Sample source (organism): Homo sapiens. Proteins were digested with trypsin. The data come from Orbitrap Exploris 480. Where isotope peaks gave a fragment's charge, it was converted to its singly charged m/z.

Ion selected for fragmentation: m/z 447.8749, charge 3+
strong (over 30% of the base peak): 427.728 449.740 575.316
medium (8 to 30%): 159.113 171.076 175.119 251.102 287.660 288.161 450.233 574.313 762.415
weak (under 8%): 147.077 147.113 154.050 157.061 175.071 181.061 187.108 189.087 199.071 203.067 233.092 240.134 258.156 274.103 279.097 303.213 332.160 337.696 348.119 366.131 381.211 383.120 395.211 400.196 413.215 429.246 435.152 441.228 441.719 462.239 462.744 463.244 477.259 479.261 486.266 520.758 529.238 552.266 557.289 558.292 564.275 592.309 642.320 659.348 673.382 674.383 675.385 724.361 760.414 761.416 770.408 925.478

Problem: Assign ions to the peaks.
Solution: 175.119 -> y1+, 303.213 -> y2+, 477.259 -> y3+, 574.313 -> y4+, 287.660 -> y4++, 673.382 -> y5+, 760.414 -> y6+, 462.239 -> y7++, 557.289 -> y4-NH3+, 199.071 -> b2-H2O+, 189.087 -> a2+

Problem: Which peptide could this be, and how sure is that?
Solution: ESSDYSVPC(+71.04)KR
Match confidence: highly likely, 90%

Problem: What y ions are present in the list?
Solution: y1, y2, y3, y4, y5, y6 and y7.

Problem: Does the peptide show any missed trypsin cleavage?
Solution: Number missed: 1, directly after K10.

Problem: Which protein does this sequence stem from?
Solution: Serine-protein kinase ATM (ATM, Q13315), residues 376 to 386.

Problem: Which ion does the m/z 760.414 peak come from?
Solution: That peak, m/z 760.414, is y6+: the last 6 residues (SVPCKR), charge 1+.